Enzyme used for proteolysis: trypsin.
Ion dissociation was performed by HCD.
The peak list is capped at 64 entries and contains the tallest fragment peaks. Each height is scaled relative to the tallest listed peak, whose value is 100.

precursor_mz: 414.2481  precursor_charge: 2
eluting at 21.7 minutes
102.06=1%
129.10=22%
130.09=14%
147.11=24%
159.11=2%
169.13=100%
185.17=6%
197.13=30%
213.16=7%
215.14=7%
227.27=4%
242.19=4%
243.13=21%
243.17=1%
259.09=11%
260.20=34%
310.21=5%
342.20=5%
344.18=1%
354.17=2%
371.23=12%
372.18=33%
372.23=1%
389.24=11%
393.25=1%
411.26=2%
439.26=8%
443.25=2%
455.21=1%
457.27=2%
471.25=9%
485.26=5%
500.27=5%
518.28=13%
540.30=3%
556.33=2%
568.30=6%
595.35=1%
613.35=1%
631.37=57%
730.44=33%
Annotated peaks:
147.11	y1
260.20	y2
389.24	y3
518.28	y4
631.37	y5
730.44	y6
197.13	b2
310.21	b3
439.26	b4
568.30	b5
129.10	y1-18
130.09	y1-17
242.19	y2-18
243.17	y2-17
371.23	y3-18
500.27	y4-18
613.35	y5-18
169.13	a2
411.26	a4
540.30	a5
185.17	internal VL-28
213.16	internal VL
215.14	internal LE-28
243.13	internal LE
259.09	internal EE
342.20	internal VLE
354.17	internal LEE-18
372.18	internal LEE
471.25	internal VLEE
485.26	internal LEEL
102.06	E immonium
Hits:
  PVLEELK (high, 99%)
Molecular formula: C38H66N8O12 | Matched intensity: 96% | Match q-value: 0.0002 | Precursor neutral mass: 826.482 Da